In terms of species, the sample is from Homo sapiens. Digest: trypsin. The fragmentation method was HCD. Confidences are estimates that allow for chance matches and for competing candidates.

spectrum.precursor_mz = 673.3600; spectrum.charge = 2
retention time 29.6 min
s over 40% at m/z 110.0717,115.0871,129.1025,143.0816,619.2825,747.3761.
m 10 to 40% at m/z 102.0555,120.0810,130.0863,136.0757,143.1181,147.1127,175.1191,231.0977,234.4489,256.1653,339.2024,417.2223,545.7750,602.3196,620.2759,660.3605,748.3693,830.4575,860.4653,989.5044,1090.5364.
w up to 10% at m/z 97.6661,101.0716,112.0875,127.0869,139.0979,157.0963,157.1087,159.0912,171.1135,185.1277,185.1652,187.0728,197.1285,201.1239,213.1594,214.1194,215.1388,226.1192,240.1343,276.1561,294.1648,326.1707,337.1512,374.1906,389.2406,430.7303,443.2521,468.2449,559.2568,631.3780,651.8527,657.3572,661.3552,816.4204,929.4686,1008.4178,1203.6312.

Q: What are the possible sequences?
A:
1) (+43.01)-VLTELKSDNQR	high

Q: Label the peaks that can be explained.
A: 101.0716 -> imm Q, 102.0555 -> imm E, 112.0875 -> imm R-NH3, 115.0871 -> a1, 143.0816 -> b1, 157.1087 -> y1-H2O, 175.1191 -> y1, 197.1285 -> internal-LT-H2O, 215.1388 -> internal-LT, 231.0977 -> internal-TE, 256.1653 -> b2, 339.2024 -> b3-H2O, 374.1906 -> y6++, 417.2223 -> y3, 430.7303 -> y7++, 468.2449 -> b4-H2O, 545.7750 -> y9++, 602.3196 -> y10++, 619.2825 -> y5, 747.3761 -> y6, 860.4653 -> y7, 989.5044 -> y8, 1090.5364 -> y9, 1203.6312 -> y10

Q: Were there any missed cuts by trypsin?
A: Cleavage was missed after K6, for a total of 1.

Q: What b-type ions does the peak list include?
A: b1 and b2.

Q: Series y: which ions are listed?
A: y1, y3, y5, y6, y7, y8, y9 and y10.

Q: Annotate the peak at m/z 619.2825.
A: For m/z 619.2825, the assignment is y5: the last 5 residues (SDNQR), charge 1+.